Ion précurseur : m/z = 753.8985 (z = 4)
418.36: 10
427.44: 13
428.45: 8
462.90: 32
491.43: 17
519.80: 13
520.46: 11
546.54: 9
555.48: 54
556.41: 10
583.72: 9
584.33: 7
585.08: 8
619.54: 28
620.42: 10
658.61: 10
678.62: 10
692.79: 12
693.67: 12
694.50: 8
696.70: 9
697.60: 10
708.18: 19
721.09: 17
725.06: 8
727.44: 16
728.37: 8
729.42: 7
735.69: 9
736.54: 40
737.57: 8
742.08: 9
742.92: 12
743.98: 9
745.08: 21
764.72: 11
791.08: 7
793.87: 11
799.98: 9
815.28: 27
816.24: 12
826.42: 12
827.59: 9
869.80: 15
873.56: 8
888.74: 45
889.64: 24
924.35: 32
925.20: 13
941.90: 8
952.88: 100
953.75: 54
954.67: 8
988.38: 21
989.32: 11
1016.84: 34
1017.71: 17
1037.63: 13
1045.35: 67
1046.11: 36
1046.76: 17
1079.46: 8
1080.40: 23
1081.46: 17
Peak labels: y_7 727.44, y_11²⁺ 585.08, y_12²⁺ +F 658.61, y_15²⁺ +TLV 815.28, y_16²⁺ +F 888.74, y_18²⁺ +GA 952.88, y_19²⁺ +A 988.38, y_20²⁺ +G 1016.84, y_21²⁺ +G 1045.35, b_10²⁺ 462.90, b_11²⁺ +G 491.43, b_12²⁺ +G 519.80, b_13²⁺ +A 555.48, b_15²⁺ +GA 619.54, b_16²⁺ +F 692.79, b_18²⁺ +TL 799.98, b_23²⁺ 1079.46, y_17²⁺ or b_10 924.35, y_7 isotope 728.37
Putative IDs:
1. SRPGEPASAAGGAGAFTLVFDVVKPEGLVGR (0.99)
Modified residues: none
Elemental formula: C134H214N38O41
Calculated mass: 3011.5829 Da
Precursor mass error: -6.0 ppm
Bonds covered: 11 of 30
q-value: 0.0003
Protein's organism: Chlamydomonas reinhardtii

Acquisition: organism=Chlamydomonas reinhardtii. Conditions of this sample: run type: fraction series; strain: UTEX 2337 (cell wall-less); material: whole cells; extract: nuclear extract (CelLytic PN kit); method: size exclusion fractionation (BioSep-SEC-s4000), Orbitrap Fusion; fraction: 34. Enzyme: trypsin. Low-resolution MS/MS; allow 0.5 m/z on fragment masses.